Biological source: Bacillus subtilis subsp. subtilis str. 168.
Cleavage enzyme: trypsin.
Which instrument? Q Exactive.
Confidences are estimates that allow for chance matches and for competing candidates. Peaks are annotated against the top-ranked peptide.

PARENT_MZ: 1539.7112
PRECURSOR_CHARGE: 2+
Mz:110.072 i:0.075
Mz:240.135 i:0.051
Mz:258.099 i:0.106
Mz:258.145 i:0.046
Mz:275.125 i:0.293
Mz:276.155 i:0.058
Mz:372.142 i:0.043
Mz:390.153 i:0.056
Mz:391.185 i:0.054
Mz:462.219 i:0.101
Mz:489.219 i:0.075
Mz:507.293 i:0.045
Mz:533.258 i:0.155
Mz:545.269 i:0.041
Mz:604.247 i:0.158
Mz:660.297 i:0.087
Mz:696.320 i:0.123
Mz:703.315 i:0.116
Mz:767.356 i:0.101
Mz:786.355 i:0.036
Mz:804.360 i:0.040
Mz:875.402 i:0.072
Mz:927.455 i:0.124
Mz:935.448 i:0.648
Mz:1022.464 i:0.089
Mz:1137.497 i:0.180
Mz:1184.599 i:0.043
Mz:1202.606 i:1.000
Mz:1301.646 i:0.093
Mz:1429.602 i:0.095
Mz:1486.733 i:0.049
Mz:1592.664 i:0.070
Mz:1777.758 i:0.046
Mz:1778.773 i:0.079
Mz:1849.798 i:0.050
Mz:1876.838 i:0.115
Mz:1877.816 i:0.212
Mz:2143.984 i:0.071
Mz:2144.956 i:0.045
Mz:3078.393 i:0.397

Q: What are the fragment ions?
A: y2 +EK 276.155 | y3 +D 391.185 | y4 +A 462.219 | y5 +A 533.258 | y6 +Y 696.320 | y7 +A 767.356 | y9 +PA 935.448 | y12 +PGL 1202.606 | b2 +HH 275.125 | b3 +D 390.153 | b4 +V 489.219 | b5 +D 604.247 | b6 +V 703.315 | b7 +T 804.360 | b8 +A 875.402 | b9 +F 1022.464 | b10 +D 1137.497 | b12 +YE 1429.602 | b13 +Y 1592.664 | b15 +GQ 1777.758 | b19 2143.984 | y2-H2O 258.145 | y12-H2O 1184.599 | b3-H2O 372.142 | b7-H2O 786.355 | prec 3078.393 | internal-PAA 240.135 | internal-PGLPAA 507.293 | internal-PAAYAA 545.269 | imm H 110.072 | b15 isotope 1778.773

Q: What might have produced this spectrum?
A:
* HHDVDVTAFDYEYGQVPGLPAAYAADEK (prob. 0.99)

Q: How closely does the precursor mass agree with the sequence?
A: The mass error is +1.2 ppm, as the calculated m/z is 1539.7094.

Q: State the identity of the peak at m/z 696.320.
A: The ion y6 accounts for m/z 696.320: the last 6 residues (YAADEK), charge 1+.

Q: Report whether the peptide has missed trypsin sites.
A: No.